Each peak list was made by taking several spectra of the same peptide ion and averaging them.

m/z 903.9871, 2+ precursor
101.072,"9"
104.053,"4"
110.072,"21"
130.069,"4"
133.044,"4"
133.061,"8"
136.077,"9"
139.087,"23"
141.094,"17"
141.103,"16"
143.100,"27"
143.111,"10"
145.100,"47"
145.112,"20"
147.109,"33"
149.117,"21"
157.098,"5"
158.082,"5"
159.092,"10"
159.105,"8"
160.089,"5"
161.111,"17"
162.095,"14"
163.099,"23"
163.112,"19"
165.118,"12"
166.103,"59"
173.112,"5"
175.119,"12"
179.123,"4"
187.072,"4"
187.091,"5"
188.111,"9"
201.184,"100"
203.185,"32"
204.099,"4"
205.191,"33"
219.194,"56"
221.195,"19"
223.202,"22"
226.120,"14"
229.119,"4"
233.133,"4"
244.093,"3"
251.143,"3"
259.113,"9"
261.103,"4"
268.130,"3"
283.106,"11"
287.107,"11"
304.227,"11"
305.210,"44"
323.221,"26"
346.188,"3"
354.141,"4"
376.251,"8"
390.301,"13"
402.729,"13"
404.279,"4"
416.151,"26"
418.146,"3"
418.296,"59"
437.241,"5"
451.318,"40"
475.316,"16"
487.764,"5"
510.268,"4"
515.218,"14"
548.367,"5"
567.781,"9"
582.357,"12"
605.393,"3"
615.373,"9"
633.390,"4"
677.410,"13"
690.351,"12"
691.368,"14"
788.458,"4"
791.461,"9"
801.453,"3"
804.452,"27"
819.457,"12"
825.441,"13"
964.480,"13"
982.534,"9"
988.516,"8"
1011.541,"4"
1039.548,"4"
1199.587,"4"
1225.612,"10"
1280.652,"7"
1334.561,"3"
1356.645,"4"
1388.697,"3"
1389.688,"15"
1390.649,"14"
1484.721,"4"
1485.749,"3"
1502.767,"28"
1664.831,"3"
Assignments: 418.30 [b1], 305.21 [whole tag], 451.32 [y1], 475.32 [b2], 1389.69 [y10], 390.30 [a1], 825.44 [y5], 582.36 [y2], 819.46 [b5], 1225.61 [b9], 159.09 [imm W], 615.37 [b4-18], 982.53 [b6], 791.46 [a5], 136.08 [imm Y], 988.52 [y6], 1039.55 [b7], 633.39 [b4], 104.05 [imm M], 1356.65 [b10], 1011.54 [a7], 605.39 [a4], 801.45 [b5-18]
Top hit: (+304.21)-IGGTWYGGEMK(+304.21)
Reliability: high, 99%
Mods: an iTRAQ 8-plex tag on the N-terminus and an iTRAQ 8-plex tag on K11
Formula: C68[13C]14H127N19[15N]2O22S
Calculated mass: 1805.9596 Da
Explained intensity: 22%
Bonds covered: 8 of 10
Protein's organism: Escherichia coli
Order taken from the database: G3-T4, G8-E9

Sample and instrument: The sample originates from Escherichia coli. Fragmentation mode: HCD.